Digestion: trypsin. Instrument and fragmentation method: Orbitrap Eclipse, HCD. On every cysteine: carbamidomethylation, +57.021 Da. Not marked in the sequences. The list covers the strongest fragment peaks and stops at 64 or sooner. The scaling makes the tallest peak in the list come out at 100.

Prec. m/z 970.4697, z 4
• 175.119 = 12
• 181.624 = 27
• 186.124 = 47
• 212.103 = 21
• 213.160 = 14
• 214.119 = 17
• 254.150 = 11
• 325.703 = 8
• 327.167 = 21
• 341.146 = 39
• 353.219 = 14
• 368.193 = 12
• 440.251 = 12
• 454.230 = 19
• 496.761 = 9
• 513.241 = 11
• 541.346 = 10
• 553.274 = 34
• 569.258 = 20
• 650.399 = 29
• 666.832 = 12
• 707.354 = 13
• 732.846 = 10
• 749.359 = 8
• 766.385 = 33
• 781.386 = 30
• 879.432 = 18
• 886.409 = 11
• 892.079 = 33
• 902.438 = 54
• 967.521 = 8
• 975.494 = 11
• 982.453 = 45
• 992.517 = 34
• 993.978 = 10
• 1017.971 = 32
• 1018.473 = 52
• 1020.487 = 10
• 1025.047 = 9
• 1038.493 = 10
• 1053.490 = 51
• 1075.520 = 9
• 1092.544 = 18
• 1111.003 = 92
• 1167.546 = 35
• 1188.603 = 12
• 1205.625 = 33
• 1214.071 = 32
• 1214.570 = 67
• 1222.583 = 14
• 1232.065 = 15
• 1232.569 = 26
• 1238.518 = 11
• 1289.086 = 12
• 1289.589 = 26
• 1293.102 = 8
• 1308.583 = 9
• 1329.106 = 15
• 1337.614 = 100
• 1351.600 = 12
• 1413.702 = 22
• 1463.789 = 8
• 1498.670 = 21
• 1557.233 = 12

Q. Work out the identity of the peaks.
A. 175.119 = y1 +R, 781.386 = y7, 1308.583 = y11, 732.846 = y12++ +R, 902.438 = y15++ +PLE, 982.453 = y16++ +C, 1017.971 = y17++ +A, 1053.490 = y18++ +A, 1111.003 = y19++ +D, 1167.546 = y20++ +I, 1232.065 = y21++ +E, 1289.086 = y22++ +N, 1337.614 = y23++ +P, 892.079 = y23+++, 1557.233 = y27++, 1038.493 = y27+++, 1222.583 = y33+++, 214.119 = b2 +NV, 368.193 = b4 +PG, 766.385 = b8, 1092.544 = b11 +PTQ, 1205.625 = b12 +L, 1329.106 = y23-NH3++, 749.359 = b8-NH3, 1075.520 = b11-NH3, 1188.603 = b12-NH3, 186.124 = a2, 212.103 = int PN, 254.150 = int VPG, 327.167 = int QPT, 341.146 = int PNE, 353.219 = int VPGV, 440.251 = int PTQL, 454.230 = int LPNE, 553.274 = int PGVNGQ, 569.258 = int PNEID, 1018.473 = y17++ 13C, 1232.569 = y21++ 13C, 1289.589 = y22++ 13C

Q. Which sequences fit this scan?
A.
1. NVPGVNGQPTQLPNEIDAACPLERPEWDFTTEAGR (99%)

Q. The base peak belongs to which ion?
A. mz=1337.614; ion=y23++; description=the last 23 residues (PNEIDAACPLERPEWDFTTEAGR), charge 2+